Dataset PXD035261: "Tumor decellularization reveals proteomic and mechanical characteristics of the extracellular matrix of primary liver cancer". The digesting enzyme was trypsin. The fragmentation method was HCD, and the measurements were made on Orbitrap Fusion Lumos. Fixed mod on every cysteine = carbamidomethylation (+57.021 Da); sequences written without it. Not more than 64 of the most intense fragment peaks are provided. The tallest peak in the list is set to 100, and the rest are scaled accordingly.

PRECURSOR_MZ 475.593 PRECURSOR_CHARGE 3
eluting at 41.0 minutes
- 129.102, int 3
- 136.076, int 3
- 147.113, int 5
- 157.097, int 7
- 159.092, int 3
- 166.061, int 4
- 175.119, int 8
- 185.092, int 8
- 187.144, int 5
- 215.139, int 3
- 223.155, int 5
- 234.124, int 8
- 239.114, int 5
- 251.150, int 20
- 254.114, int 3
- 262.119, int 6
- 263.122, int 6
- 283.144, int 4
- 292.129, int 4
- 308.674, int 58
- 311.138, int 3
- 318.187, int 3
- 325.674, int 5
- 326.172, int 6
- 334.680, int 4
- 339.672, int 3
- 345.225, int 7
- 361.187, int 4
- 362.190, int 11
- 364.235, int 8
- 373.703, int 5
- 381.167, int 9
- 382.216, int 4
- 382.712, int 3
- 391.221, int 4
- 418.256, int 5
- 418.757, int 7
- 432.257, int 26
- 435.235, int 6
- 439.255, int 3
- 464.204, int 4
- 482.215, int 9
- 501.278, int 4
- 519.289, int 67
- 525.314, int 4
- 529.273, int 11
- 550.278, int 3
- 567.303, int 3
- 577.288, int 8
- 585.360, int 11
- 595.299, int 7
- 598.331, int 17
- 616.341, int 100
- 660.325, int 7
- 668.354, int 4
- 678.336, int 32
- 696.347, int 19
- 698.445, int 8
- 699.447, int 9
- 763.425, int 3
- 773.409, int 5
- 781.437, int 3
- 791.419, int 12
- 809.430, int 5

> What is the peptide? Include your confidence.
GWHTLTLPSSGLR
Estimated confidence: firm, 99%

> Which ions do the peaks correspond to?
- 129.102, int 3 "unknown"
- 136.076, int 3 "unknown"
- 147.113, int 5 "unknown"
- 157.097, int 7 "int. PS-CO"
- 159.092, int 3 "immonium W"
- 166.061, int 4 "unknown"
- 175.119, int 8 "y1"
- 185.092, int 8 "int. PS"
- 187.144, int 5 "int. TL-CO"
- 215.139, int 3 "int. TL"
- 223.155, int 5 "unknown"
- 234.124, int 8 "unknown"
- 239.114, int 5 "int. HT"
- 251.150, int 20 "unknown"
- 254.114, int 3 "unknown"
- 262.119, int 6 "unknown"
- 263.122, int 6 "unknown"
- 283.144, int 4 "unknown"
- 292.129, int 4 "unknown"
- 308.674, int 58 "y6²⁺"
- 311.138, int 3 "unknown"
- 318.187, int 3 "unknown"
- 325.674, int 5 "unknown"
- 326.172, int 6 "unknown"
- 334.680, int 4 "unknown"
- 339.672, int 3 "b6-H2O²⁺"
- 345.225, int 7 "y3"
- 361.187, int 4 "unknown"
- 362.190, int 11 "unknown"
- 364.235, int 8 "unknown"
- 373.703, int 5 "unknown"
- 381.167, int 9 "b3"
- 382.216, int 4 "unknown"
- 382.712, int 3 "unknown"
- 391.221, int 4 "unknown"
- 418.256, int 5 "unknown"
- 418.757, int 7 "unknown"
- 432.257, int 26 "y4"
- 435.235, int 6 "unknown"
- 439.255, int 3 "unknown"
- 464.204, int 4 "b4-H2O"
- 482.215, int 9 "b4"
- 501.278, int 4 "y5-H2O"
- 519.289, int 67 "y5"
- 525.314, int 4 "unknown"
- 529.273, int 11 "unknown"
- 550.278, int 3 "unknown"
- 567.303, int 3 "a5"
- 577.288, int 8 "b5-H2O"
- 585.360, int 11 "unknown"
- 595.299, int 7 "b5"
- 598.331, int 17 "y6-H2O"
- 616.341, int 100 "y6"
- 660.325, int 7 "unknown"
- 668.354, int 4 "a6"
- 678.336, int 32 "b6-H2O"
- 696.347, int 19 "b6"
- 698.445, int 8 "unknown"
- 699.447, int 9 "unknown"
- 763.425, int 3 "unknown"
- 773.409, int 5 "unknown"
- 781.437, int 3 "a7"
- 791.419, int 12 "b7-H2O"
- 809.430, int 5 "b7"

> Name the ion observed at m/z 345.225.
m/z 345.225: y3, the last 3 residues (GLR), charge 1+.

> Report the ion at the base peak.
The ion y6 accounts for m/z 616.341: the last 6 residues (PSSGLR), charge 1+.

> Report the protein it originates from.
Inhibin beta E chain (INHBE, P58166), residues 167 to 179.

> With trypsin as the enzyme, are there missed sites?
None were missed.